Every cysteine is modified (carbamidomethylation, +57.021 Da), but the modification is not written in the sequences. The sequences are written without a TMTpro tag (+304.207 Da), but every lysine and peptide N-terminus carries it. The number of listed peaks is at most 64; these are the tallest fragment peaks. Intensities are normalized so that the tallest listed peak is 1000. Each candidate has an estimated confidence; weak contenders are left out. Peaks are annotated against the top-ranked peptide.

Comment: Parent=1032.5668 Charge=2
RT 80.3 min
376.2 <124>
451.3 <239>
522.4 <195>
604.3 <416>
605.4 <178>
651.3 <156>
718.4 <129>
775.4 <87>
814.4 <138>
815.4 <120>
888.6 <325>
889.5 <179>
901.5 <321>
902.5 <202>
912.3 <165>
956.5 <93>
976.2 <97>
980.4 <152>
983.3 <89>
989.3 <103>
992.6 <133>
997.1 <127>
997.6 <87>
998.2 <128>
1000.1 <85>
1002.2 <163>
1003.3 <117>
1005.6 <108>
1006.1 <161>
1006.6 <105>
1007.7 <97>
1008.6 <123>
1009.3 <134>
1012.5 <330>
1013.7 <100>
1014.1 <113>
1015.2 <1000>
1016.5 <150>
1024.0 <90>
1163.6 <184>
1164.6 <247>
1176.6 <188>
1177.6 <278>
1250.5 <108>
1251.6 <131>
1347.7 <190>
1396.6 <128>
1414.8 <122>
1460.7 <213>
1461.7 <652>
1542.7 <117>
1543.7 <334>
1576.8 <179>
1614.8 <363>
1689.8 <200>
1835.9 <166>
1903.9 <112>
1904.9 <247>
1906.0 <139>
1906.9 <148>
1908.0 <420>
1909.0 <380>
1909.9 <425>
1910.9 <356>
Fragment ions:
  604.3 b3
  1012.5 y6-NH3
  888.6 b6
  901.5 y5
  451.3 y1
  1460.7 y10
  902.5 y5 M+1
  522.4 y2
  1176.6 y7
  1163.6 b8
  889.5 b6 M+1
  605.4 b3 M+1
  651.3 y3
  814.4 y4
  718.4 b4
  1396.6 b10-NH3
  376.2 b1
  1542.7 b11
  1250.5 b9
  1013.7 y6-NH3 M+1
  775.4 b5
Proposed peptide: ALDNGLFQSYEAK - 99%
Mods: only the fixed ones
Calculated mass: 2063.1185 Da
Error: +0.3 ppm
Bonds covered: 10 of 12
From protein: Thiamin ABC transporter, substrate-binding component (KY5_5798, A0A291QH25)
Location: 103-115
Organism: Streptomyces formicae
Precursor neutral mass: 2063.119 Da
Residues whose order the peaks leave open: L2-D3, F7-Q8

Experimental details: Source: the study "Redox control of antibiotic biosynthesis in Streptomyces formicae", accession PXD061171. Sample: Streptomyces formicae. The study examines how the formicamycin biosynthetic gene cluster in Streptomyces formicae is regulated by its pathway-specific regulators, including the redox-sensitive MarR-family repressor ForJ. Whole-cell proteomics compared wild type with a forJ deletion mutant grown on solid medium, using TMT16plex multiplexing with high-pH reversed-phase fractionation. Recorded for this sample: material: whole-cell biomass; medium: SFM agar; time: 5 days growth. Enzymatic digestion was performed using trypsin. Instrument = Orbitrap Eclipse; fragmentation = CID. The fragment scans are low resolution (about ±0.5 m/z).